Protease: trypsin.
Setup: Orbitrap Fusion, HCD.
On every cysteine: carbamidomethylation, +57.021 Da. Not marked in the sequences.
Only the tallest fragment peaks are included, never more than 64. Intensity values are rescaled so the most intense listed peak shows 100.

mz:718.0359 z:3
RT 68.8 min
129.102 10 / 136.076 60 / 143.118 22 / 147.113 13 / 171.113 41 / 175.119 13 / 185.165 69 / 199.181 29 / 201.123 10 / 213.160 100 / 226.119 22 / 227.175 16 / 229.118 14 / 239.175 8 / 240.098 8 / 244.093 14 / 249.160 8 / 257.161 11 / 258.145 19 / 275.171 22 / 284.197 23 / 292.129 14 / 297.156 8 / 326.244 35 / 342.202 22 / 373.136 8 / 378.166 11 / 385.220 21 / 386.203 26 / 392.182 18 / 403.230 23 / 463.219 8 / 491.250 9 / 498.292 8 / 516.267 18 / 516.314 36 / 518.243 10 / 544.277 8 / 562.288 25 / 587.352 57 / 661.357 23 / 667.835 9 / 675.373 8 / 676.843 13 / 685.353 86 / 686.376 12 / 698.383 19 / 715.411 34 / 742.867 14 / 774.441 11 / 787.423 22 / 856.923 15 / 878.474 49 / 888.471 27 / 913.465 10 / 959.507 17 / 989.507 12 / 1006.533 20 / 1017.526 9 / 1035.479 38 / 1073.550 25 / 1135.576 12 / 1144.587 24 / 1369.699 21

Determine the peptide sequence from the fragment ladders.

Since the precursor at m/z 718.0359 has charge 3+, its neutral mass is 2151.086 Da.

Starting from water plus a proton (19.018), the y series reads from the C-terminus:
y1 147.113: +128.095 = K
y2 275.171: +128.058 = Q
y3 403.230: +128.059 = Q
y4 516.314: +113.084 = L/I
y5 587.352: +71.038 = A
y6 715.411: +128.059 = Q
y7 878.474: +163.063 = Y
y8 1006.533: +128.059 = Q
y9 1135.576: +129.043 = E
Interval from the last y ion to the full peptide (MH+): 1016.52 = an unread stretch

Take a proton (1.007) as the start and read the b series from the N-terminus:
b2 171.113: +170.106 = possibly A + V, or G + L/I (order not shown)
b3 284.197: +113.084 = L/I
b5 562.288: +278.091 = possibly D + Y, or F + M, or M + M(+15.99) (order not shown)
b6 661.357: +99.069 = V
b7 774.441: +113.084 = L/I
b9 1017.526: +243.085 = possibly D + Q, or E + N, or G + W (order not shown)

These steps get as far as [170.106 Da]L[278.091 Da]VL[243.085 Da]EQYQALQQK, leaving the gaps open. L is written for L/I.

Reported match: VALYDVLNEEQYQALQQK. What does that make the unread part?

170.106 = VA (calculated 170.106)
278.091 = YD (calculated 278.090)
243.085 = NE (calculated 243.086)
The whole peptide comes to 2151.085 Da, against 2151.086 measured.

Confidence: 99%
Ions assigned: y1-H2O at 129.10; Y immonium at 136.08; a2 at 143.12; y1 at 147.11; b2 at 171.11; internal VL-CO at 185.17; internal VL at 213.16; internal NE at 244.09; y2-H2O at 257.16; y2-NH3 at 258.15; y2 at 275.17; b3 at 284.20; internal QY at 292.13; internal NEE at 373.14; internal YDV at 378.17; y3-H2O at 385.22; y3-NH3 at 386.20; internal LYD at 392.18; y3 at 403.23; internal ALYD at 463.22; internal LYDV at 491.25; y4 at 516.31; b5-H2O at 544.28; b5 at 562.29; y5 at 587.35; b6 at 661.36; y6-NH3 at 698.38; y6 at 715.41; b7 at 774.44; y7 at 878.47; y8-NH3 at 989.51; y8 at 1006.53; b9 at 1017.53; y9 at 1135.58